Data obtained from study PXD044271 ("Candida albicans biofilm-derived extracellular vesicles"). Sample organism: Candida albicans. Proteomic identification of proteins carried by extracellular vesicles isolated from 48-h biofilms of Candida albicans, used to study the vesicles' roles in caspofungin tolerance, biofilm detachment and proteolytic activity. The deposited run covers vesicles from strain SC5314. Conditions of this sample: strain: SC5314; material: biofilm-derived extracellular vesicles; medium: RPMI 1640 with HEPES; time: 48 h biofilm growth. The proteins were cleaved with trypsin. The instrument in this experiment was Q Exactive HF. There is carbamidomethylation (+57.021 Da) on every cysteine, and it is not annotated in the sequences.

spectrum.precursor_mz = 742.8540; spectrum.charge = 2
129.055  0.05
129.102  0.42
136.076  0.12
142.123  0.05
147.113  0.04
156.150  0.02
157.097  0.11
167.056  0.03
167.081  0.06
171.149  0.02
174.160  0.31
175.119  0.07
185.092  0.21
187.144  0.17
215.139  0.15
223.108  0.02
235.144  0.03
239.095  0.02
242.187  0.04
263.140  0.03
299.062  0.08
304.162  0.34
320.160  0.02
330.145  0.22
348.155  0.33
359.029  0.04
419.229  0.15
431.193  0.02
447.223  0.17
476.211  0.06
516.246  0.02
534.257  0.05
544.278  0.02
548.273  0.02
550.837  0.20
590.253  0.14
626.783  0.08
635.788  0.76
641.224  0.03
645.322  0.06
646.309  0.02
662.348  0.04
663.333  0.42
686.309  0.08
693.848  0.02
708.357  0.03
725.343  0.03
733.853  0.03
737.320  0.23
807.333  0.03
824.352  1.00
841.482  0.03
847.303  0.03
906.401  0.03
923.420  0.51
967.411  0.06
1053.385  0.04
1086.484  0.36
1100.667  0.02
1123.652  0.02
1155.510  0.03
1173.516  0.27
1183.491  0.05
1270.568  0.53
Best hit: ITPSYVSFNGDER, 99%
PTMs: none; Chemical formula: C65H97N17O23; Mass error: -0.6 ppm; Share of listed intensity explained: 72%; Backbone bonds with an ion: 11 of 12; Source protein: Endoplasmic reticulum chaperone BIP (KAR2, A0A1D8PG96); Position in protein: 82-94; Taxon: Candida albicans; Neutral mass: 1483.693 Da
Peak identities: 175.12 [y1] | 304.16 [y2] | 476.21 [y4] | 590.25 [y5] | 737.32 [y6] | 824.35 [y7] | 923.42 [y8] | 1086.48 [y9] | 1173.52 [y10] | 1270.57 [y11] | 635.79 [y11 2+] | 686.31 [y12 2+] | 215.14 [b2] | 807.33 [y7-NH3] | 906.40 [y8-NH3] | 1155.51 [y10-H2O] | 626.78 [y11-H2O 2+] | 544.28 [b5-H2O] | 187.14 [a2] | 733.85 [parent-H2O 2+] | 157.10 [PS-CO internal] | 167.08 [PS-H2O internal] | 185.09 [PS internal] | 235.14 [YV-CO internal] | 263.14 [YV internal] | 330.15 [PSY-H2O internal] | 348.16 [PSY internal] | 447.22 [PSYV internal] | 534.26 [PSYVS internal] | 136.08 [immonium Y]